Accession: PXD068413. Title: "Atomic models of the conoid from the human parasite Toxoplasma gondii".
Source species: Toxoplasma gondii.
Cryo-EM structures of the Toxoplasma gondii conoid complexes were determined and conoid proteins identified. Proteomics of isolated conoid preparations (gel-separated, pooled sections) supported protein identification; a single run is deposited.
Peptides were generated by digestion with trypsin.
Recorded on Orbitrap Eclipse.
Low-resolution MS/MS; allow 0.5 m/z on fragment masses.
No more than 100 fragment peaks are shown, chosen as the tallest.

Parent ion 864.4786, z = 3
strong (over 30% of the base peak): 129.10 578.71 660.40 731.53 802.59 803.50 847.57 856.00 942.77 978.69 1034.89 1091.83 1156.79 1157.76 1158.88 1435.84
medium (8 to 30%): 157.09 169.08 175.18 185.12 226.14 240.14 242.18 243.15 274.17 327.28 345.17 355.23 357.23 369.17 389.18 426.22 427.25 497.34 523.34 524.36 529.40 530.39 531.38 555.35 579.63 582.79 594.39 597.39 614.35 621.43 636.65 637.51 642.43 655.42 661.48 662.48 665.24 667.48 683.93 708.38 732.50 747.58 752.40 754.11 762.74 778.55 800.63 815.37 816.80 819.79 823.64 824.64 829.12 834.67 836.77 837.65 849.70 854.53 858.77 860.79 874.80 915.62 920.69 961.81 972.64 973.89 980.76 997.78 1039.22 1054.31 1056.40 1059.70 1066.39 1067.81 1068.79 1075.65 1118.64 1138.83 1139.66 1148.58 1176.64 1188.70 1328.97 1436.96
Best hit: SEQLALKPLSPAAEPSGLAAPAAFVR (prob. 99%)
Mods: none
Monoisotopic mass: 2590.4119 Da
Precursor error: +0.8 ppm
Matched intensity: 30%
Cleavages seen: 13 of 25
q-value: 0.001
Protein match: Triosephosphate isomerase (TPI-II, A0A125YP67)
Taxon: Toxoplasma gondii
Order taken from the database: S1-Q3, L4-A5, K7-L9, S10-E14, P21-F24
Marked peaks: 175.18 (y1+) | 274.17 (y2+) | 660.40 (y6+) | 731.53 (y7+) | 802.59 (y8+) | 915.62 (y9+) | 972.64 (y10+) | 1059.70 (y11+) | 1156.79 (y12+) | 345.17 (b3+) | 529.40 (b5+) | 642.43 (b6+) | 980.76 (b9+) | 1435.84 (b14+) | 1067.81 (y22++ or b10+) | 858.77 (precursor-H2O+++) | 661.48 (y6+ isotope) | 732.50 (y7+ isotope) | 803.50 (y8+ isotope) | 1157.76 (y12+ isotope) | 1436.96 (b14+ isotope)